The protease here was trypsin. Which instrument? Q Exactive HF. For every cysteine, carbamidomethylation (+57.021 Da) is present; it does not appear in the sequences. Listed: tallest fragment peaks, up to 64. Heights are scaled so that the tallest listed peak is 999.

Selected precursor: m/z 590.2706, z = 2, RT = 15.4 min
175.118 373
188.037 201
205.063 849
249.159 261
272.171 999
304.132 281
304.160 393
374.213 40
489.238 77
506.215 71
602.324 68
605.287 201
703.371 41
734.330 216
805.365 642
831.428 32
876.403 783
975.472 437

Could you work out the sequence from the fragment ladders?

For precursor m/z 590.2706 and charge 2+: neutral mass 1178.527 Da.

y series | from C-terminus | start H2O + H+ (19.018):
y1 175.118: +156.100 = R
y2 304.160: +129.042 = E
y4 506.215: +202.055 = a gap, perhaps D + S
y5 605.287: +99.072 = V
y6 734.330: +129.043 = E
y7 805.365: +71.035 = A
y8 876.403: +71.038 = A
y9 975.472: +99.069 = V
Intact peptide (MH+) less the final y ion: 204.06 = a gap, perhaps G + M(+15.99)

For the b series, read from the N-terminus and start from a proton (1.007):
b2 205.063: +204.056 = a gap, perhaps G + M(+15.99)
b3 304.132: +99.069 = V

Together the steps give {204.056}VAAEV{202.055}ER, with each open stretch written as its mass.

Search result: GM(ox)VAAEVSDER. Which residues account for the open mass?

- GM(ox): calculated 204.057, observed 204.056
- SD: calculated 202.059, observed 202.055
Its calculated mass is 1178.524 Da, and the precursor gives 1178.527.

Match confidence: very strong
Peak identities:
  175.118 y1
  205.063 b2
  304.132 b3
  304.160 y2
  506.215 y4
  605.287 y5
  734.330 y6
  805.365 y7
  876.403 y8
  975.472 y9